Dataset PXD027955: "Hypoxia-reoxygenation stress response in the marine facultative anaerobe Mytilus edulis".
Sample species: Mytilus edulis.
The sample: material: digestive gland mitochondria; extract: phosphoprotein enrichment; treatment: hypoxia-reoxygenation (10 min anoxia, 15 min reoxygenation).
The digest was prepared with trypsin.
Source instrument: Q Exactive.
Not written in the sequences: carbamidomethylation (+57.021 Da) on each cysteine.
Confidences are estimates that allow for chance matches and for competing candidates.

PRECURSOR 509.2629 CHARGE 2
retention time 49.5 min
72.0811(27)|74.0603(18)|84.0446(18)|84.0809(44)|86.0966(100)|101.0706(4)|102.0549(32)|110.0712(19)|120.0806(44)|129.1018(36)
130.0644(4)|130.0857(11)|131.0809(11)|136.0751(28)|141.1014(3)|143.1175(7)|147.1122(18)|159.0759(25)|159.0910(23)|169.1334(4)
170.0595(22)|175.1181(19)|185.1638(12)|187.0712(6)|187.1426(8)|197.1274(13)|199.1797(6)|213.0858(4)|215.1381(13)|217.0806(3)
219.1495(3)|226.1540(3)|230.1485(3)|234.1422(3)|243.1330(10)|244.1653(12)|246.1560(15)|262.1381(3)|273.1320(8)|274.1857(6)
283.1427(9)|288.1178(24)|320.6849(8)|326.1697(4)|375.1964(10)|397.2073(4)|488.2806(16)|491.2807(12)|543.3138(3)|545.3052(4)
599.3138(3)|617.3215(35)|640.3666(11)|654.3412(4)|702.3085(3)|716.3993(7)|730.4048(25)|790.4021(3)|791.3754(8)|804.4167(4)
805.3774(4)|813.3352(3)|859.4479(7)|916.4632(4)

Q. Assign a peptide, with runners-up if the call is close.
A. TGEIEIEAR 99%

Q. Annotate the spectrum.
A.
74.0603  a1
84.0446  Imm-E-H2O
86.0966  Imm-L/I
102.0549  Imm-E
131.0809  a2
159.0759  b2
175.1181  y1
246.1560  y2
288.1178  b3
375.1964  y3
488.2806  y4
599.3138  y5-H2O
617.3215  y5
730.4048  y6
859.4479  y7
916.4632  y8